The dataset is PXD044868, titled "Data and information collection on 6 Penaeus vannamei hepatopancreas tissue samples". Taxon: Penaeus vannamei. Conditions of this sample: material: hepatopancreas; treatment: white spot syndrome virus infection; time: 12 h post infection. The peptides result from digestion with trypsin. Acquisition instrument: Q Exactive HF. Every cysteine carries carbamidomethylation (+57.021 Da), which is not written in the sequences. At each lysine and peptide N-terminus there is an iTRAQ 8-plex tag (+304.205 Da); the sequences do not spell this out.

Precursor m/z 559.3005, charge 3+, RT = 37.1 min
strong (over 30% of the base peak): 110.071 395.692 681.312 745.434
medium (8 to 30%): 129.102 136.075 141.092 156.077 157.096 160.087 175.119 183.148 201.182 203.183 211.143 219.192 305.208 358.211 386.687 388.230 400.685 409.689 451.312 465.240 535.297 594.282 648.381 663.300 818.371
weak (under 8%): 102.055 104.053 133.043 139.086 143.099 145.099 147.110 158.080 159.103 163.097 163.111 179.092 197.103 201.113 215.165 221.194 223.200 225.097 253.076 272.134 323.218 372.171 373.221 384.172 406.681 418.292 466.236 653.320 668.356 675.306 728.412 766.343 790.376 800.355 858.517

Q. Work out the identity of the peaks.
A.
y1 +R: 175.119
y3 +VN: 388.230
y4 +F: 535.297
y5 +L: 648.381
y6 +P: 745.434
y6(2+): 373.221
y7 +I: 858.517
b1 +C: 465.240
b2 +E: 594.282
b3 +S: 681.312
b4 +H: 818.371
b4(2+): 409.689
b5(2+) +I: 466.236
y2-NH3: 272.134
y6-NH3: 728.412
b3-H2O: 663.300
b4-H2O: 800.355
b4-H2O(2+): 400.685
a3: 653.320
a4: 790.376
IP-CO internal: 183.148
SH-CO internal: 197.103
IP internal: 211.143
SH internal: 225.097
PLF internal: 358.211
imm. E: 102.055
imm. H: 110.071
imm. C(cam): 133.043

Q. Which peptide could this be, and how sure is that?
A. {"CESHIPLFVNR": "confident"}

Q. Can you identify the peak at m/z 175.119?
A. m/z 175.119, ion y1, the last residue (R), charge 1+.

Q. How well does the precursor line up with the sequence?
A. The theoretical m/z is 559.3012, which gives an error of -1.3 ppm.

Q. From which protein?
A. Transmembrane 9 superfamily member (C7M84_013573, A0A423SVY9), residues 66 to 76.

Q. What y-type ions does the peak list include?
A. y1, y3, y4, y5, y6 and y7.